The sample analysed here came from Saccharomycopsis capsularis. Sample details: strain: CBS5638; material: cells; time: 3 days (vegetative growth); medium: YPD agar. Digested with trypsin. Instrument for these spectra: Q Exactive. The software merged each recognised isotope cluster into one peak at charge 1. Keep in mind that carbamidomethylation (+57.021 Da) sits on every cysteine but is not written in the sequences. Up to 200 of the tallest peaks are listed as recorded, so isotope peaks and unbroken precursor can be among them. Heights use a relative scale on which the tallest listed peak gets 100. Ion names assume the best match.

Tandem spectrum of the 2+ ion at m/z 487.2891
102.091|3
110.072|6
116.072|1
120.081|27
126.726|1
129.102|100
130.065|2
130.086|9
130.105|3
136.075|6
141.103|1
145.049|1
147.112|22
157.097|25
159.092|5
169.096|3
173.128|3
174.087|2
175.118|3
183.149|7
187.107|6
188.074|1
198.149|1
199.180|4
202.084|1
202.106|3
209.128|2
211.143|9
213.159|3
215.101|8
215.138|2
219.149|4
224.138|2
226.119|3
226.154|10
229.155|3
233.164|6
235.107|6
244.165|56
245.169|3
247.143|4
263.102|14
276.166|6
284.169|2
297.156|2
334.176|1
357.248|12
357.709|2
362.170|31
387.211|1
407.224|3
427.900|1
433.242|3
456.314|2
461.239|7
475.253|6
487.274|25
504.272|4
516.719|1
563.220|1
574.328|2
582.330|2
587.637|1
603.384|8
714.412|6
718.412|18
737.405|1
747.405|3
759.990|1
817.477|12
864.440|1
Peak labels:
- y(1) +K, 147.112
- y(2) +P, 244.165
- y(3) +L, 357.248
- y(4) +V, 456.314
- y(5) +F, 603.384
- y(6) +D, 718.412
- y(7) +V, 817.477
- b(2) +GV, 157.097
- y(1)-NH3, 130.086
- y(2)-H2O, 226.154
- a(2), 129.102
- int(LP-CO), 183.149
- int(VD-CO), 187.107
- int(LP), 211.143
- int(VL), 213.159
- int(VD), 215.101
- int(FV-CO), 219.149
- int(DF-CO), 235.107
- int(FV), 247.143
- int(DF), 263.102
- int(VDF), 362.170
- int(VVDF), 461.239
- int(DFVL), 475.253
- imm. F, 120.081
- a(2) isotope, 130.105
- y(2) isotope, 245.169
Best hit: GVVDFVLPK [99%]
Theoretical neutral mass: 972.5644 Da | Precursor error: -0.8 ppm | Bond coverage: 7 of 8 | Protein: Sfb3 protein (DASC09_057790, A0AAV5QU17) | Stretches of unproven order: G1-V2